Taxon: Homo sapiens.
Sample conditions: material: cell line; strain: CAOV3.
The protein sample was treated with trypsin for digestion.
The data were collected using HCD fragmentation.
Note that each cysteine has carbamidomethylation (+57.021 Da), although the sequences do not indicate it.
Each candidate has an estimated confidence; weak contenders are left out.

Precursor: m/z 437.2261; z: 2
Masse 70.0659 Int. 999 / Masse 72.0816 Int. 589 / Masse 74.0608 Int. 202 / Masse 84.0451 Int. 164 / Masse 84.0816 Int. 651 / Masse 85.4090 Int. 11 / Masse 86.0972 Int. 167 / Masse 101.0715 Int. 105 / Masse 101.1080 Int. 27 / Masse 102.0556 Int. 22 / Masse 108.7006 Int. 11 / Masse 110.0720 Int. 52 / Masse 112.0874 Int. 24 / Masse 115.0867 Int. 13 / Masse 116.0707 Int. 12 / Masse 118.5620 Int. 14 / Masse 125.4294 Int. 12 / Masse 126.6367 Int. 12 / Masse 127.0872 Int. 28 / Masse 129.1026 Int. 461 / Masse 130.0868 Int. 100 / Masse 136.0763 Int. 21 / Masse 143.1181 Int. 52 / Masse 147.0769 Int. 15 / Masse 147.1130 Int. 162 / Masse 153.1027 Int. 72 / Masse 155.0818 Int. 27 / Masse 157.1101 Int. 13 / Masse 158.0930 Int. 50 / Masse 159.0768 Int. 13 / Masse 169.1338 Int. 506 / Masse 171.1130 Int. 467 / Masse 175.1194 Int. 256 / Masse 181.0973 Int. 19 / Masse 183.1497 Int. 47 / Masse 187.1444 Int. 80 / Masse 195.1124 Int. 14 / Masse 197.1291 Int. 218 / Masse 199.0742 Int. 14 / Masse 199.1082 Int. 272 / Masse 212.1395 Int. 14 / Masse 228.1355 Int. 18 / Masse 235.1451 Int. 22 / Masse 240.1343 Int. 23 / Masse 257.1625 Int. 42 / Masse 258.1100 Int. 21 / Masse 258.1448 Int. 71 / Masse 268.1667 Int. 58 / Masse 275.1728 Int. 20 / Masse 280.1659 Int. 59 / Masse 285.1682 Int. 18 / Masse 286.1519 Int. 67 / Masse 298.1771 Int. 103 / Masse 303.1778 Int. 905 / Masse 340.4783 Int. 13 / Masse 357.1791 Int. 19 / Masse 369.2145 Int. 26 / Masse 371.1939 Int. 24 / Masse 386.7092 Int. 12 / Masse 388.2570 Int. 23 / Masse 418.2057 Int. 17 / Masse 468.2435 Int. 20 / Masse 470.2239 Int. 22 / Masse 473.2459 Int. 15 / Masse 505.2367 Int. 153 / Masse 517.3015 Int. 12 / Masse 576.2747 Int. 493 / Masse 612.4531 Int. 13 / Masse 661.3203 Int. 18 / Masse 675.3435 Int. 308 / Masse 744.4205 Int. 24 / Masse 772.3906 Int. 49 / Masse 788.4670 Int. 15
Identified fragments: y1 (175.1194), y2 (303.1778), y3 (418.2057), y4 (505.2367), y5 (576.2747), y6 (675.3435), y7 (772.3906), b2 (199.1082), b3 (298.1771), b4 (369.2145), y1-H2O (157.1101), y1-NH3 (158.0930), y2-H2O (285.1682), y2-NH3 (286.1519), b2-H2O (181.0973), b3-H2O (280.1659), a1 (74.0608), a2 (171.1130), int AS (159.0768), int PV-CO (169.1338), int PV (197.1291), int VAS-H2O (240.1343), int VAS (258.1448), int PVA (268.1667), int PVASD (470.2239), imm. P (70.0659), imm. V (72.0816), imm. Q-NH3 (84.0451), imm. Q (101.0715), imm. R-NH3 (112.0874)
Sequence: TPVASDQR
How sure: 99%
PTMs: none
Formula: C35H60N12O14
Precursor error: +2.8 ppm
Bond coverage: 7 of 7
Protein match: Proliferation marker protein Ki-67 (MKI67, P46013)
Residues: 588-595
Neutral mass: 872.438 Da